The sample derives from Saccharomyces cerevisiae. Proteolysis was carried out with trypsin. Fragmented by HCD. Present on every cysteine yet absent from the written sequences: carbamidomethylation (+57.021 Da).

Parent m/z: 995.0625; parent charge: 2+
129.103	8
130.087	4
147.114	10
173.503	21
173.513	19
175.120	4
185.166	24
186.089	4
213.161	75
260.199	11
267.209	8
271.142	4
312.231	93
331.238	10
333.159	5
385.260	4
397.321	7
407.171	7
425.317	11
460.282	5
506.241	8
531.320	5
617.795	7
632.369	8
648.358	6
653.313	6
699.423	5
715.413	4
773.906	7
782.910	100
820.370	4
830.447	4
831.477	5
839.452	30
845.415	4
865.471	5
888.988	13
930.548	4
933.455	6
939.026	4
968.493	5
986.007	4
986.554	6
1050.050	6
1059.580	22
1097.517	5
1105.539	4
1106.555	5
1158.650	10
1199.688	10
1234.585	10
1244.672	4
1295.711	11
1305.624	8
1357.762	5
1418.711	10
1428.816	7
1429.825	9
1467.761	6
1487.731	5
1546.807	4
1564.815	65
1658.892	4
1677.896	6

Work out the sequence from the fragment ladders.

Neutral precursor mass: 1988.110 Da, from m/z 995.0625 at charge 2+.

y series, reading in from the C-terminus, initial value water plus a proton (19.018):
y1 147.114: +128.096 = K
y2 260.199: +113.085 = L/I
y3 331.238: +71.039 = A
y4 460.282: +129.044 = E
y5 531.320: +71.038 = A
y6 632.369: +101.049 = T
y? 1059.580: +427.211 = a gap of unknown composition
y? 1158.650: +99.070 = V
y? 1295.711: +137.061 = H
y? 1467.761: +172.050 = a gap that fits D + G (order open)
y? 1564.815: +97.054 = P
y? 1677.896: +113.081 = L/I
Last y -> MH+ (whole peptide): 311.22 = a gap of unknown composition

b series read N-terminus first; origin at a proton (1.007):
b2 213.161: +212.154 = a gap that fits L/I + V (order open)
b3 312.231: +99.070 = V
b4 425.317: +113.086 = L/I
b? 831.477: +406.160 = a gap of unknown composition
b? 930.548: +99.071 = V
b? 1244.672: +314.124 = a gap that fits Q + W (order open)
b? 1357.762: +113.090 = L/I
b? 1658.892: +301.130 = a gap of unknown composition
From the last b ion to the whole peptide (MH+ - H2O): 312.22 = a mass that would fit R + R

Partial sequence: <212.154>VLP<172.050>HV<314.124>LTAEALK. Mass does not tell L from I, so L stands for either.

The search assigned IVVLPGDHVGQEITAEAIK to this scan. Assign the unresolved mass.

212.154 Da is IV, whose residues add up to 212.152.
172.050 Da is GD, whose residues add up to 172.048.
314.124 Da is GQE, whose residues add up to 314.123.
Peptide mass: 1988.094 Da (calculated).

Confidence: 99%
Annotated peaks: 129.10 [y1-H2O]; 130.09 [y1-NH3]; 147.11 [y1]; 185.17 [a2]; 186.09 [internal-GQ]; 213.16 [b2]; 260.20 [y2]; 312.23 [b3]; 331.24 [y3]; 397.32 [a4]; 407.17 [internal-PGDH]; 425.32 [b4]; 460.28 [y4]; 506.24 [internal-PGDHV]; 531.32 [y5]; 632.37 [y6]; 648.36 [y12++]; 773.91 [y15-H2O++]; 782.91 [y15++]; 830.45 [y16-H2O++]; 831.48 [b8]; 839.45 [y16++]; 865.47 [b17++]; 888.99 [y17++]; 930.55 [b9]; 986.55 [precursor-NH3++]; 1059.58 [y10]; 1158.65 [y11]; 1244.67 [b12]; 1295.71 [y12]; 1357.76 [b13]; 1467.76 [y14]; 1546.81 [y15-H2O]; 1564.82 [y15]; 1658.89 [b16]; 1677.90 [y16]